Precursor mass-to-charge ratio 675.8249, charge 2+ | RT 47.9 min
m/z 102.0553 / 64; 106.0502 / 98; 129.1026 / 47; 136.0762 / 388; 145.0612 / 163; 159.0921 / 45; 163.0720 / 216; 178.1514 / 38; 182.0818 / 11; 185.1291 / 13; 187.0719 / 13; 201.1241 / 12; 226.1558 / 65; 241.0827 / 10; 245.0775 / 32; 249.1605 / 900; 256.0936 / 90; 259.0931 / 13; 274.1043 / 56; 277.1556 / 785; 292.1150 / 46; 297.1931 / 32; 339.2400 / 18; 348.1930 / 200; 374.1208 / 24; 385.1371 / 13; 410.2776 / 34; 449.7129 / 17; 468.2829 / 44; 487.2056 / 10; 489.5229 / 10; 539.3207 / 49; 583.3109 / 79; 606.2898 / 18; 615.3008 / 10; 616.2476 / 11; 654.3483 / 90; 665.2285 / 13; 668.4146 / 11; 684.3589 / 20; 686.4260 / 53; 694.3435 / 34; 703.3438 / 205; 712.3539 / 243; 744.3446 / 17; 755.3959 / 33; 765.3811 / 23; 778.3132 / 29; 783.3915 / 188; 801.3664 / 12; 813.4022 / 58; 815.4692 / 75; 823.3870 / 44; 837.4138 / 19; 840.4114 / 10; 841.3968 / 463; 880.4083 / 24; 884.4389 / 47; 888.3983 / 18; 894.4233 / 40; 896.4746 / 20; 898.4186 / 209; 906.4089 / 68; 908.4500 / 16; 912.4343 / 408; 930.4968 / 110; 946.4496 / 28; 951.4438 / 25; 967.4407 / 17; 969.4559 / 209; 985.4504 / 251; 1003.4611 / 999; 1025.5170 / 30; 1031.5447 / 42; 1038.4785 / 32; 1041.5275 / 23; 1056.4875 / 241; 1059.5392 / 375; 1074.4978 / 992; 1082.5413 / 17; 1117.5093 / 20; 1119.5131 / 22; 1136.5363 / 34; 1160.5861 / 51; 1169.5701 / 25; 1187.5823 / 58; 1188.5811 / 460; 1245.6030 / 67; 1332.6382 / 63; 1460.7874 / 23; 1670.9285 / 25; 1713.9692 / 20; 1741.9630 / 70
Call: YLAPKIEDEEGS
Est. probability: 99%
Error: +0.1 ppm; From protein: Proliferating cell nuclear antigen (PCNA, P12004); Organism: Homo sapiens; Order not fixed by the main ion series: none
Peak annotations:
mz,ion
102.0553,immonium E
106.0502,y1
136.0762,immonium Y
145.0612,y2-H2O
163.0720,y2
185.1291,int LA
187.0719,int EG
226.1558,int PK
241.0827,int EE-H2O
245.0775,int ED
249.1605,a2
259.0931,int EE
274.1043,y3-H2O
277.1556,b2
292.1150,y3
297.1931,int APK
339.2400,int PKI
348.1930,b3
374.1208,int EDE
410.2776,int LAPK
468.2829,int PKIE
487.2056,int IEDE
583.3109,int PKIED
665.2285,y6
668.4146,b6-H2O
686.4260,b6
712.3539,int PKIEDE
778.3132,y7
815.4692,b7
888.3983,y8-H2O
906.4089,y8
930.4968,b8
985.4504,y9-H2O
1003.4611,y9
1031.5447,a9
1041.5275,b9-H2O
1056.4875,y10-H2O
1059.5392,b9
1074.4978,y10
1160.5861,a10
1169.5701,y11-H2O
1187.5823,y11
1188.5811,b10
1245.6030,b11

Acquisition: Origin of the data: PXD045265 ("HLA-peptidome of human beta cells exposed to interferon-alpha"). The sample analysed here came from Homo sapiens. HLA-I immunoprecipitation with W6/32 antibody, peptides eluted in 10% acetic acid, fractionated by RP-HPLC (odd/even pools), analysed on Ultimate 3000 RSLCnano with Fusion Lumos, C18 column, DDA, label-free. Note that the peptides were measured with no protease digestion.